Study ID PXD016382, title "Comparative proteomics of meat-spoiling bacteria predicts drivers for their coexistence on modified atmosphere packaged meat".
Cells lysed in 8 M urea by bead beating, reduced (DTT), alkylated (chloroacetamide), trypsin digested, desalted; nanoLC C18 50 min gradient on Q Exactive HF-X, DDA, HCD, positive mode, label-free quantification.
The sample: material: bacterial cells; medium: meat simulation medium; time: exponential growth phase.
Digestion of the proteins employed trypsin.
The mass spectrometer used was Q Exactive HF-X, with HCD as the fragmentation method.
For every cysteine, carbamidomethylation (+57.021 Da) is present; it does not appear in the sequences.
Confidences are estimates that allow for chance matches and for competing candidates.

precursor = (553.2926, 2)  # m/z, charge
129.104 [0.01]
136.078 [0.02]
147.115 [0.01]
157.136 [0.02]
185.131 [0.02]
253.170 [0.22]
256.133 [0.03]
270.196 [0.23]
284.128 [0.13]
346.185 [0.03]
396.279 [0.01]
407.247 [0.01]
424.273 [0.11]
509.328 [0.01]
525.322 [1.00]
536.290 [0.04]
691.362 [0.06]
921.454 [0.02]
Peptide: LATEPQQYR - 90%
PTMs: none
Monoisotopic mass: 1104.5564 Da
Matched intensity: 8%
Bonds covered: 2 of 8
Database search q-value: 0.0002
Source protein: Phosphoribosylformylglycinamidine synthase subunit PurL (purL, A0A1D2LE28)
Position in protein: 386-394
Taxon: Brochothrix thermosphacta
Ions assigned:
Imm-Y	136.08
a2	157.14
b2	185.13
y5 2+	346.19
y5	691.36
y7	921.45